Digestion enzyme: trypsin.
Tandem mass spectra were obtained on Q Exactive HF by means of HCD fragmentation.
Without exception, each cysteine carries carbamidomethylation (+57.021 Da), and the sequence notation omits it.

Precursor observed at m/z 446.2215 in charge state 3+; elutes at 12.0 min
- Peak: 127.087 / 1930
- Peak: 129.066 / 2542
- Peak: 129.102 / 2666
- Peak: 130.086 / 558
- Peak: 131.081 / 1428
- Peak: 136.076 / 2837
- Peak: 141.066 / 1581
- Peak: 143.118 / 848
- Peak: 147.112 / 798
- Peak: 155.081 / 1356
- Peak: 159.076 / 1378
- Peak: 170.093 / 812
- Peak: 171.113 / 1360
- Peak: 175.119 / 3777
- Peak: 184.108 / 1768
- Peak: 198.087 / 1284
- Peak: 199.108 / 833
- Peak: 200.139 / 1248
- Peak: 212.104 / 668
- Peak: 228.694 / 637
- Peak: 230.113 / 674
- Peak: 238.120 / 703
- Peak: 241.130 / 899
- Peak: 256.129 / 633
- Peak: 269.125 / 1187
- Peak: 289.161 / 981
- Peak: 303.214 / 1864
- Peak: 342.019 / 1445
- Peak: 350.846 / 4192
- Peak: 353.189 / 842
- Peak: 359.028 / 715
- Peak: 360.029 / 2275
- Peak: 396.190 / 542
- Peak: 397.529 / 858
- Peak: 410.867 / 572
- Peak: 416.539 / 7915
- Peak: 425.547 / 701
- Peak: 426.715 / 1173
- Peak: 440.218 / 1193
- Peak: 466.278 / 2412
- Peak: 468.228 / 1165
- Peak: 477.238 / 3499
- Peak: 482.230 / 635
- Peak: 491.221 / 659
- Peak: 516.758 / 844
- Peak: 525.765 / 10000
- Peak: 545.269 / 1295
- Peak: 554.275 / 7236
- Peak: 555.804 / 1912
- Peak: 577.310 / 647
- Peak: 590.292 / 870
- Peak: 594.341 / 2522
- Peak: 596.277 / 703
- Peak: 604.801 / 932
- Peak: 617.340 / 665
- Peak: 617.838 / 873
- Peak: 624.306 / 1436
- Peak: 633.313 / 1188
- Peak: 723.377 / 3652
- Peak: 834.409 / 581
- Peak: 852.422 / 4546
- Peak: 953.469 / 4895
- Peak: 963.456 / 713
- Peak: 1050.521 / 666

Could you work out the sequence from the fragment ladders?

Precursor neutral mass is 1335.643 Da (m/z 446.2215, charge state 3+).

y ladder, read from the C-terminal end, beginning with water plus a proton (19.018):
y1 175.119: +156.101 = R
y2 303.214: +128.095 = K
y3 466.278: +163.064 = Y
y4 594.341: +128.063 = Q
y5 723.377: +129.036 = E
y6 852.422: +129.045 = E
y7 953.469: +101.047 = T
y8 1050.521: +97.052 = P
Beyond the last y ion, up to the whole peptide (MH+): 286.13 = unidentified residues

b ladder as read from the N-terminus, with a proton (1.007) as the base:
b? 129.066: +128.059 = a gap that may be Q, or A + G (this step gives no order)
b? 230.113: +101.047 = T

Between the cleavages of b 230.113 and y 1050.521, by the precursor mass: 57.02 = G

These steps get as far as {128.059}TGPTEEQYKR, leaving the gaps open.

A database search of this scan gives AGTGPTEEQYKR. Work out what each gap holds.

- AG: calculated 128.059, observed 128.059
The whole peptide comes to 1335.642 Da, against 1335.643 measured.

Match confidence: 0.99
Explained peaks: GP-CO internal at 127.087 | b2 at 129.066 | GT-CO internal at 131.081 | Y immonium at 136.076 | GT-H2O internal at 141.066 | GP internal at 155.081 | GT internal at 159.076 | PT-CO internal at 171.113 | y1 at 175.119 | PT internal at 199.108 | b3-H2O at 212.104 | b3 at 230.113 | TGP-H2O internal at 238.120 | TGP internal at 256.129 | b4-H2O at 269.125 | y4-NH3^2 at 289.161 | y2 at 303.214 | y5-H2O^2 at 353.189 | y6^2 at 426.715 | prec-H2O^3 at 440.218 | y3 at 466.278 | y7^2 at 477.238 | y8-H2O^2 at 516.758 | y8^2 at 525.765 | y9-H2O^2 at 545.269 | y9^2 at 554.275 | y4-NH3 at 577.310 | y4 at 594.341 | y10^2 at 604.801 | y11-H2O^2 at 624.306 | y11^2 at 633.313 | y5 at 723.377 | y6-H2O at 834.409 | y6 at 852.422 | y7 at 953.469 | y8 at 1050.521